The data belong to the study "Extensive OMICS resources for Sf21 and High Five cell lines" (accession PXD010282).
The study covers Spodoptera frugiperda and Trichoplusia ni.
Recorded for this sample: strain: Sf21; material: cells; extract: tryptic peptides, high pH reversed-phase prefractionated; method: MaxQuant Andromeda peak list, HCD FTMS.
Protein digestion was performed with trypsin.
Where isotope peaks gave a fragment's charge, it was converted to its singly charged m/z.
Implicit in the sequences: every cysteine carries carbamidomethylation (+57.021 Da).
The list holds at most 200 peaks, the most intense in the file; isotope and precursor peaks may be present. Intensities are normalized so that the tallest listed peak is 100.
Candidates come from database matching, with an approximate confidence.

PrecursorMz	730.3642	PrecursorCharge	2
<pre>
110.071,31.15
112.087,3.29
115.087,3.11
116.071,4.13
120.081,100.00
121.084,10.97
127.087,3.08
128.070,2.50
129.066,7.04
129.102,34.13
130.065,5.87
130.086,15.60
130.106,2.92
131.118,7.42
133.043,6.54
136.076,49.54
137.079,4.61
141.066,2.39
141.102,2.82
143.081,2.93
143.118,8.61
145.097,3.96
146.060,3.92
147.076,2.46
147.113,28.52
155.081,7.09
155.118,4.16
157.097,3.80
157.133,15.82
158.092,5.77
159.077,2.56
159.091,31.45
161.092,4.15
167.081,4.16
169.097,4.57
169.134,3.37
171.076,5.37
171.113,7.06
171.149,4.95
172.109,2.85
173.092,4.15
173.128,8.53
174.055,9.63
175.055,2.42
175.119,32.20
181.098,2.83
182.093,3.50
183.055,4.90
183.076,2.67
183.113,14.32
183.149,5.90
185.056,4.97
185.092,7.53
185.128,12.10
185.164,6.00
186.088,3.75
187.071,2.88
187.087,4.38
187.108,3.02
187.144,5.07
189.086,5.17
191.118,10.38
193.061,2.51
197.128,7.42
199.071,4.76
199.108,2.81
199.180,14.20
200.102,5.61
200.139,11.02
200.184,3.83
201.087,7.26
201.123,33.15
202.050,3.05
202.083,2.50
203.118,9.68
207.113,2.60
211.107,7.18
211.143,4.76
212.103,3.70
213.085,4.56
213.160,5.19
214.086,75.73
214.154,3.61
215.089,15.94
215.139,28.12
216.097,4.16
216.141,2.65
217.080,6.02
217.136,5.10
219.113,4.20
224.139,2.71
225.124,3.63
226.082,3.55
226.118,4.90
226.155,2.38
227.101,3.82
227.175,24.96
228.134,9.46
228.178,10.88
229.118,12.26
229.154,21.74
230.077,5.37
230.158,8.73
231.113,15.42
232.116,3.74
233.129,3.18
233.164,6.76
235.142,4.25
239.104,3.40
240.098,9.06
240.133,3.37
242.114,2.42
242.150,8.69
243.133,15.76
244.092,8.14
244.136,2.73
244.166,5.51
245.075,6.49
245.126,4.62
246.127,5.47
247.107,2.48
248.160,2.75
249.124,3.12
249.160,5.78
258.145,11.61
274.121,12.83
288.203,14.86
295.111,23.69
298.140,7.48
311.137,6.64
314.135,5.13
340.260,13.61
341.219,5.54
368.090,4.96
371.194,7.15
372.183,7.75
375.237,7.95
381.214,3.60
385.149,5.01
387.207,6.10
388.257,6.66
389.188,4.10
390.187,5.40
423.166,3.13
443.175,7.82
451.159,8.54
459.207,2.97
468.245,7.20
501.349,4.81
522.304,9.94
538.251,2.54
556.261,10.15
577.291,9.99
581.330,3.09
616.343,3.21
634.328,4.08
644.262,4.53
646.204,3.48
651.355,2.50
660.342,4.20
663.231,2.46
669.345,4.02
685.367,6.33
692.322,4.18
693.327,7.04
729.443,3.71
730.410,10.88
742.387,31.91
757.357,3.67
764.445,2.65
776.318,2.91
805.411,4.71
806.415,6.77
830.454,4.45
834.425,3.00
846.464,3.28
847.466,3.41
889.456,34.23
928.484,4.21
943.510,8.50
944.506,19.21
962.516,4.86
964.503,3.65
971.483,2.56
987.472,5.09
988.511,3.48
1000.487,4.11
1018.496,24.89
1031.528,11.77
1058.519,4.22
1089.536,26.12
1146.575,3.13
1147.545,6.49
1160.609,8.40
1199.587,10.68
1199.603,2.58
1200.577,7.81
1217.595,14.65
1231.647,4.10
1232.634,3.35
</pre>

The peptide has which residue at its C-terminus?
R = arginine.

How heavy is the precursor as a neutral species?
1458.714 Da; that is (m/z − 1.00728) times 2.

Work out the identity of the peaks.
y1 = 175.119; y3 = 375.237; y4 = 522.304; y5 = 685.367; y6 = 742.387; y7 = 889.456; y8 = 1018.496; y9 = 1089.536; y10 = 1217.595; b2 = 243.133; b3 = 371.194; y1-NH3 = 158.092; y2-NH3 = 245.126; y8-H2O = 1000.487; y10-H2O = 1199.587; b2-H2O = 225.124; b7-H2O = 757.357; a2 = 215.139; imm R-NH3 = 112.087; imm F = 120.081; imm Y = 136.076; imm F isotope = 121.084; imm Y isotope = 137.079; a2 isotope = 216.141; b2 isotope = 244.136

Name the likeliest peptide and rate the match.
  LEQAEFGYFLSR, 99%

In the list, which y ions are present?
y1, y3, y4, y5, y6, y7, y8, y9 and y10.